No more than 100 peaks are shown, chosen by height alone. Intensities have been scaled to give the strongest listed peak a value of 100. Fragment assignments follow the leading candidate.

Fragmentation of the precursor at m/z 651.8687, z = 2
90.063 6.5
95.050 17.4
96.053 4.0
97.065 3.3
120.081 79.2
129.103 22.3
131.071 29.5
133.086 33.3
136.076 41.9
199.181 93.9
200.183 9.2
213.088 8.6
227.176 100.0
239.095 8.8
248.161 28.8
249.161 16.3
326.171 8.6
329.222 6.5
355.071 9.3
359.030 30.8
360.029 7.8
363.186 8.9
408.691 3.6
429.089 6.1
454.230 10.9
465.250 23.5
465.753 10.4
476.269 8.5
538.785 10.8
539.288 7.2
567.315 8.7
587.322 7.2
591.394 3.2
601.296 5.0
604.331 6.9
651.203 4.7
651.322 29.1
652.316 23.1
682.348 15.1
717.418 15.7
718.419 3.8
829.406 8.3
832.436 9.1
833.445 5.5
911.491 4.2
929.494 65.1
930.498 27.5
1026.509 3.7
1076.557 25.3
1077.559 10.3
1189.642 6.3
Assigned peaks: immonium F 120.081; y1-H2O+ 129.103; a2+ 199.181; a2+ isotope 200.183; internal PD 213.088; b2+ 227.176; y2+ 248.161; internal PDI 326.171; y3+ 363.186; internal PDIQ 454.230; y8++ 465.250; y8++ isotope 465.753; y4+ 476.269; y9++ 538.785; y9++ isotope 539.288; internal PDIQI 567.315; y5+ 604.331; y6+ 717.418; y6+ isotope 718.419; y7+ 832.436; y7+ isotope 833.445; y8-H2O+ 911.491; y8+ 929.494; y8+ isotope 930.498; y9+ 1076.557; y9+ isotope 1077.559; y10+ 1189.642
Proposed sequence: ILFPDIQIDTK [99%]
PTMs: none | Monoisotopic mass: 1301.7231 Da | Intensity explained: 66% | Organism: Plasmodium falciparum | Precursor neutral mass: 1301.723 Da | Stretches of unproven order: T10-K11

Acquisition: Sample organism: Plasmodium falciparum 3D7. The sample: strain: 3D7. The peptides come from proteins digested with trypsin. Instrument = Q Exactive HF-X; fragmentation = HCD.